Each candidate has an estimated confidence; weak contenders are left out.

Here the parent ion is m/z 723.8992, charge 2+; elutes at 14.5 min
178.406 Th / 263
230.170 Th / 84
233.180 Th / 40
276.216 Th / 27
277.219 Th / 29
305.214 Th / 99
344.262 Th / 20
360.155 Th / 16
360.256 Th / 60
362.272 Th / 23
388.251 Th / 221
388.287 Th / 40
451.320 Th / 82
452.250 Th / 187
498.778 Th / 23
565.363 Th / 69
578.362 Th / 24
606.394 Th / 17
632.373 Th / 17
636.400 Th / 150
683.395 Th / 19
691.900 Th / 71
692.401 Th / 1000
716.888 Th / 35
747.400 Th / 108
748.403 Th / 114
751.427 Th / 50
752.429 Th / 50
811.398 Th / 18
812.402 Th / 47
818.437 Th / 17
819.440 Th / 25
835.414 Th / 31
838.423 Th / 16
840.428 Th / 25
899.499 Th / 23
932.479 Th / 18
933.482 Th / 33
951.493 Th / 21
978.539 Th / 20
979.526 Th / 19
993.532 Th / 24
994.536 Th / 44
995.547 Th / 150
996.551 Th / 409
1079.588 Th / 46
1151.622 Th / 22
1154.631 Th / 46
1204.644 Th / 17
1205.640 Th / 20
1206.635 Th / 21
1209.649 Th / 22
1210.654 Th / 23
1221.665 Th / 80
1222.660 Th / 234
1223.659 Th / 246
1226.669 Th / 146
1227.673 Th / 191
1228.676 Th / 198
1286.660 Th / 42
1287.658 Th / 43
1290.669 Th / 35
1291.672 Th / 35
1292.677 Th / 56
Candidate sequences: {"(+304.21)-M(+15.99)PFDANK(+304.21)": "90%"}
Explained intensity: 19%
Bonds covered: 5 of 6
Protein: Beta-catenin-like protein 1 (CTNNBL1, Q8WYA6)
Precursor neutral mass: 1445.784 Da
Marked peaks:
- y1, 451.32
- y2, 565.36
- y3, 636.40
- y4, 751.43
- y6, 995.55
- b1, 452.25
- b4, 811.40
- b3-64, 632.37
- b4-64, 747.40
- b5-64, 818.44
- b6-64, 932.48
- precursor-64(2+), 691.90
- whole tag, 305.21

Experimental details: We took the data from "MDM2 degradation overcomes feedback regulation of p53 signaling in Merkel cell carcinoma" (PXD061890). The sample comes from Homo sapiens. Cleavage enzyme: trypsin. The spectra come from Orbitrap Fusion Lumos, and fragmentation was by HCD.